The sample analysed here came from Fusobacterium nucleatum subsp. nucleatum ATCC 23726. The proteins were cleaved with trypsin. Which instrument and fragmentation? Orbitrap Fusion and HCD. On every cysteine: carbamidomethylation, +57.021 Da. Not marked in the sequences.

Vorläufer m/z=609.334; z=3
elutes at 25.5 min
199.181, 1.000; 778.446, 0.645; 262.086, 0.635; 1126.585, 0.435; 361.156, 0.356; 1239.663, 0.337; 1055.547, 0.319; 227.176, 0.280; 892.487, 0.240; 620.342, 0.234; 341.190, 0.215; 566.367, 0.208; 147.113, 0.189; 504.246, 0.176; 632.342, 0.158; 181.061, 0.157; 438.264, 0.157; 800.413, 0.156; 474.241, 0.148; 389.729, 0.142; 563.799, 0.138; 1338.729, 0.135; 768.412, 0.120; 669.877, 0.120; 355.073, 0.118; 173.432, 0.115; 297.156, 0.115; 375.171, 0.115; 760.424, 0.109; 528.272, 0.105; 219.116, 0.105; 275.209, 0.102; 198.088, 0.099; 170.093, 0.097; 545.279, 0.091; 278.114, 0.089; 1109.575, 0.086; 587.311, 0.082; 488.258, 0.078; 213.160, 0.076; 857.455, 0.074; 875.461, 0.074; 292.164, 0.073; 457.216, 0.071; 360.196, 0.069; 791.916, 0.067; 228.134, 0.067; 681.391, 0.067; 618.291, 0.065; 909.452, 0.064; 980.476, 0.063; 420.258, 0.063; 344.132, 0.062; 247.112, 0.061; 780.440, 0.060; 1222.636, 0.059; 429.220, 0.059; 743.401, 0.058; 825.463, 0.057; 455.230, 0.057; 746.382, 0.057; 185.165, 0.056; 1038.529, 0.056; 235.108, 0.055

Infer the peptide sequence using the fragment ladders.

The precursor has m/z 609.334 and charge 3+, which gives a neutral mass of 1824.980 Da.

Series: y; read from: C-terminus; start: water plus a proton (19.018):
y1 147.113: +128.095 = K
y2 275.209: +128.096 = K
y3 438.264: +163.055 = Y
y4 566.367: +128.103 = K
y5 681.391: +115.024 = D
y6 778.446: +97.055 = P
y7 892.487: +114.041 = N
y8 1055.547: +163.060 = Y
y9 1126.585: +71.038 = A
y10 1239.663: +113.078 = L/I
y11 1338.729: +99.066 = V
Remaining mass between the last y ion and MH+: 487.26 = a gap (residues unknown)

b series | from N-terminus | start H+ (1.007):
b2 227.176: +226.169 = possibly L/I + L/I
b4 488.258: +261.082 = a gap, perhaps C(+57.02) + T, or M(+15.99) + N
b5 587.311: +99.053 = V

What the steps support is [226.169][261.082]VLAYNPDKYKK; they leave the rest open. I and L are not distinguished.

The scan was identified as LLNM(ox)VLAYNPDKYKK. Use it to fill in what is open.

LL weighs 226.168, for the gap of 226.169.
NM(ox) weighs 261.078, for the gap of 261.082.
The whole peptide comes to 1824.981 Da, against 1824.980 measured.

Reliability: 0.99
Peak annotations:
| m/z | ion |
|---|---|
| 147.113 | y1 |
| 185.165 | internal VL-CO |
| 199.181 | a2 |
| 213.160 | internal VL |
| 219.116 | internal M(ox)V-CO |
| 227.176 | b2 |
| 228.134 | internal LN |
| 235.108 | internal AY |
| 247.112 | internal M(ox)V |
| 262.086 | internal NM(ox) |
| 275.209 | y2 |
| 278.114 | internal YN |
| 292.164 | internal KY |
| 360.196 | internal M(ox)VL |
| 361.156 | internal NM(ox)V |
| 375.171 | internal LNM(ox) |
| 389.729 | y6++ |
| 420.258 | y3-H2O |
| 438.264 | y3 |
| 474.241 | internal LNM(ox)V |
| 488.258 | b4 |
| 504.246 | internal PDKY |
| 528.272 | y8++ |
| 563.799 | y9++ |
| 566.367 | y4 |
| 587.311 | b5 |
| 620.342 | y10++ |
| 632.342 | internal PDKYK |
| 669.877 | y11++ |
| 681.391 | y5 |
| 743.401 | y12++ |
| 760.424 | y6-H2O |
| 768.412 | y13-CH4SO++ |
| 778.446 | y6 |
| 800.413 | y13++ |
| 875.461 | y7-NH3 |
| 892.487 | y7 |
| 1038.529 | y8-NH3 |
| 1055.547 | y8 |
| 1109.575 | y9-NH3 |
| 1126.585 | y9 |
| 1222.636 | y10-NH3 |
| 1239.663 | y10 |
| 1338.729 | y11 |